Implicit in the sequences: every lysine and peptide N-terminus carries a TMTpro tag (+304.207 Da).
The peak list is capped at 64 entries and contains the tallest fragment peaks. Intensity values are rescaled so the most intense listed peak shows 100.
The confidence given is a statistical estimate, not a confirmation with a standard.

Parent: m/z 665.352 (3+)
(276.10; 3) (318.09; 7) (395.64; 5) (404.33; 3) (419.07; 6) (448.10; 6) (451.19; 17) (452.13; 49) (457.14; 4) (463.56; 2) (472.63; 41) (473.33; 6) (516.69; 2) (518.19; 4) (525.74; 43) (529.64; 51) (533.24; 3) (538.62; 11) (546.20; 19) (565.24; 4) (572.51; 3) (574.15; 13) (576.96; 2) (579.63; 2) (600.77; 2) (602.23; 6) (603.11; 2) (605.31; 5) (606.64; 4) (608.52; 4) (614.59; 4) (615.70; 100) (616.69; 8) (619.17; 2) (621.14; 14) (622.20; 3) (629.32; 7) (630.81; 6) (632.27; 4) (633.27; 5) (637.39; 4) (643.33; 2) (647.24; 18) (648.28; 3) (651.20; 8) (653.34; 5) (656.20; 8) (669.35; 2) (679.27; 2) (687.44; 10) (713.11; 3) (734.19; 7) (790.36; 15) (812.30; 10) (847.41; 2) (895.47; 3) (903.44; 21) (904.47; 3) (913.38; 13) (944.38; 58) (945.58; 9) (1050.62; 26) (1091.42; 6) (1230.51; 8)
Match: VEEQLFPLIDDDTR
Chance of being right: 0.99
Elemental formula: C82[13C]7H141N19[15N]2O30; Calculated mass: 1993.0329 Da; Intensity explained: 49%; Backbone bonds with an ion: 9 of 13; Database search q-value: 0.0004; Organism: Mus musculus; Neutral mass: 1993.034 Da; Stretches of unproven order: E3-Q4, T13-R14
Ions assigned:
944.38 → y8
452.13 → b5++
525.74 → b6++
472.63 → y8++
1050.62 → b6
903.44 → b5
546.20 → y9++
790.36 → b4
621.14 → y5
574.15 → b7++
687.44 → b9++
945.58 → y8 13C
734.19 → y6
630.81 → b8++
1091.42 → y9
565.24 → b7-H2O++
404.33 → b1
276.10 → y2
533.24 → b2
622.20 → y5 13C
904.47 → b5 13C
847.41 → y7

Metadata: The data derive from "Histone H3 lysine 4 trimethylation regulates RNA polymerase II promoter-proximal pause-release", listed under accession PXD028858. Derived from Mus musculus. Sample conditions: strain: E14 embryonic stem cells, DPY30-mAID; material: cells; extract: immunoprecipitate; mixed conditions: vehicle (DMSO) 0 h and auxin 8 h; anti-RNA polymerase II and IgG control pull-downs. Digestion protease: trypsin. Acquisition details: instrument Orbitrap Fusion Lumos, fragmentation CID. Fragment m/z values are accurate only to about 0.5.